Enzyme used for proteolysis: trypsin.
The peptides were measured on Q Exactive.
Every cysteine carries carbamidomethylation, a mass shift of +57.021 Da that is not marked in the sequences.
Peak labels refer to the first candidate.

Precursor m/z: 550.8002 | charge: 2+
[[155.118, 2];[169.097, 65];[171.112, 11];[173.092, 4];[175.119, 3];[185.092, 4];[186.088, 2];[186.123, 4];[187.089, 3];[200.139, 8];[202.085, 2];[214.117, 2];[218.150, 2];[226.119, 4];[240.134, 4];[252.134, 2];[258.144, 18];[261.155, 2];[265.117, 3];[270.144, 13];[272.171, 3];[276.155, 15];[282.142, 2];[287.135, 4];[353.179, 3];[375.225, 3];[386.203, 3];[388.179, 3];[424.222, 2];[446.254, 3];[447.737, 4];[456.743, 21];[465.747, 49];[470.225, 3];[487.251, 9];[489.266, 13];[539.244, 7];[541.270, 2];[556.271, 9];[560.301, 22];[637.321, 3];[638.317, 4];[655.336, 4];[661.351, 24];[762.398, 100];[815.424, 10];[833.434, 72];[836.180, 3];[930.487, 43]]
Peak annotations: 276.155 y2 +EK | 375.225 y3 +V | 489.266 y4 +N | 560.301 y5 +A | 661.351 y6 +T | 762.398 y7 +T | 833.434 y8 +A | 930.487 y9 +P | 465.747 y9^2 | 171.112 b2 +AV | 258.144 y2-H2O | 815.424 y8-H2O | 456.743 y9-H2O^2 | 169.097 internal PA | 173.092 internal AT | 186.088 internal AN | 186.123 internal NV-CO | 214.117 internal NV | 252.134 internal PAT-H2O | 270.144 internal PAT | 287.135 internal TAN | 386.203 internal TANV | 388.179 internal TTAN | 556.271 internal PATTAN
Candidates:
- AVPATTANVEK (99%)
Modifications: none
Molecular formula: C47H81N13O17
Matched intensity: 85%
Bonds covered: 8 of 10
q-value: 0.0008
Measured neutral mass: 1099.586 Da
Order not fixed by the main ion series: A1-V2, E10-K11